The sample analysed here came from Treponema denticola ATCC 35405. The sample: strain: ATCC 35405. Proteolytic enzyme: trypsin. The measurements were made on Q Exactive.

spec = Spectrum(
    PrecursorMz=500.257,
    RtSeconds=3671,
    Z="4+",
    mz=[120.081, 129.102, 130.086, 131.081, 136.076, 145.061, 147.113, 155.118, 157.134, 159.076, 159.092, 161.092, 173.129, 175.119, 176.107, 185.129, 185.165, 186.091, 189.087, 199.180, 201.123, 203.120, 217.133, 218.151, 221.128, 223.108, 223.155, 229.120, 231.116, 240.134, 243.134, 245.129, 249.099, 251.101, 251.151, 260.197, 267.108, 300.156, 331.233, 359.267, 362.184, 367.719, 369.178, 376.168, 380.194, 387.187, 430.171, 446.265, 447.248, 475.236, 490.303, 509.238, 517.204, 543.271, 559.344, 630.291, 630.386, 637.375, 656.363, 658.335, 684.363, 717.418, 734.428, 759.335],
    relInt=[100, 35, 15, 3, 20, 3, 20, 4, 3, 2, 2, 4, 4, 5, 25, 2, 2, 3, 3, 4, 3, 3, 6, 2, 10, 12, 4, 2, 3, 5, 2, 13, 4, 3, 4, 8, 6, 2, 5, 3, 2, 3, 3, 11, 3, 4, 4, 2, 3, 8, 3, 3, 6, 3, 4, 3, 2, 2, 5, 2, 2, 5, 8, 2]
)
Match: FTSYEHIEEKPFMVIK
Reliability: 0.90
Close rivals: none
Mods: none | Monoisotopic mass: 1996.9968 Da | Intensity explained: 74% | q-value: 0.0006 | Protein's organism: Treponema denticola
Fragment assignments:
120.081 immonium F
129.102 y1-H2O+
130.086 y1-NH3+
136.076 immonium Y
147.113 y1+
161.092 int. TS-CO
189.087 int. TS
217.133 int. PF-CO
221.128 a2+
223.108 int. SY-CO
223.155 int. HI-CO
231.116 b2-H2O+
243.134 int. IE
245.129 int. PF
249.099 int. EH-H2O
251.101 int. SY
251.151 int. HI
260.197 y2+
267.108 int. EH
359.267 y3+
362.184 int. EHI-H2O
367.719 y6++
369.178 int. EEK-H2O
376.168 int. PFM
380.194 int. EHI
387.187 int. EEK
430.171 int. YEH
475.236 int. PFMV
490.303 y4+
509.238 int. EHIE
517.204 int. SYEH
637.375 y5+
734.428 y6+